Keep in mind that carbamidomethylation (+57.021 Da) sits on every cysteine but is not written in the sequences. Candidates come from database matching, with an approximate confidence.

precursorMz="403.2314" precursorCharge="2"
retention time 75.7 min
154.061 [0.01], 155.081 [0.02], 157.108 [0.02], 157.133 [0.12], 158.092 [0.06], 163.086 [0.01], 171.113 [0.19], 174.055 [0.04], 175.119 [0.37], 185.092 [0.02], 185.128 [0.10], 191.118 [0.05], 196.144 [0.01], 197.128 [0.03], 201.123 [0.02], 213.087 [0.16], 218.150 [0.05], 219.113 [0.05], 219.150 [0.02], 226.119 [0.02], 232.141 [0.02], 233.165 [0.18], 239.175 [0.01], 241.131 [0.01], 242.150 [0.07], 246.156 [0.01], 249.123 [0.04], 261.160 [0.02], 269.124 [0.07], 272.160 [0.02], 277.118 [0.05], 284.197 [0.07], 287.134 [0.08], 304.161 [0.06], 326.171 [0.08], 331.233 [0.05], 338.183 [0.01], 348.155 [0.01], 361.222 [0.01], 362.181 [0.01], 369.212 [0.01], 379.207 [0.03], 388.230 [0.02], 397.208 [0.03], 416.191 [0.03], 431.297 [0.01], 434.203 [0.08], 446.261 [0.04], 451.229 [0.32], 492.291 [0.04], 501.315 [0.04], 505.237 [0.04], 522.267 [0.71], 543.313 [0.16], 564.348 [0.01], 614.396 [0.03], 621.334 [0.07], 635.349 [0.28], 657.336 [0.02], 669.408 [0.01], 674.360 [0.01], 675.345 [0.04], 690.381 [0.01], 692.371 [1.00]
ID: LGLAFER
Conf.: 99%
Alternatives: none in contention
Elemental formula: C37H60N10O10; Calculated mass: 804.4494 Da; Backbone bonds with an ion: 6 of 6; Protein's organism: Ruegeria pomeroyi; Residues the ladder does not order: none
Ions assigned: y1-H2O (157.108); int LA-CO (157.133); y1-NH3 (158.092); b2 (171.113); y1 (175.119); int LA (185.128); int AF-CO (191.118); int AF (219.113); int GLA (242.150); int FE-CO (249.123); int FE (277.118); b3 (284.197); y2-NH3 (287.134); y2 (304.161); int AFE (348.155); y3-NH3 (434.203); y3 (451.229); y4-NH3 (505.237); y4 (522.267); y5 (635.349); y6-H2O (674.360); y6-NH3 (675.345); y6 (692.371)
Probably mixed in: LFPDIAK, 2+, precursor 402.24. Ions: y2 (218.150); b2 (261.160); y3 (331.233); y4 (446.261); y5 (543.313); y6 (690.381)

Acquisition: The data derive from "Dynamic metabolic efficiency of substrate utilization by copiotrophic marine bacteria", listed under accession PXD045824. Species in the dataset: Alteromonas macleodii and Ruegeria pomeroyi DSS-3. Sample details: strain: DSS-3; material: cells; medium: acetate. Protein cleavage by trypsin. Analysis was carried out on Orbitrap Fusion.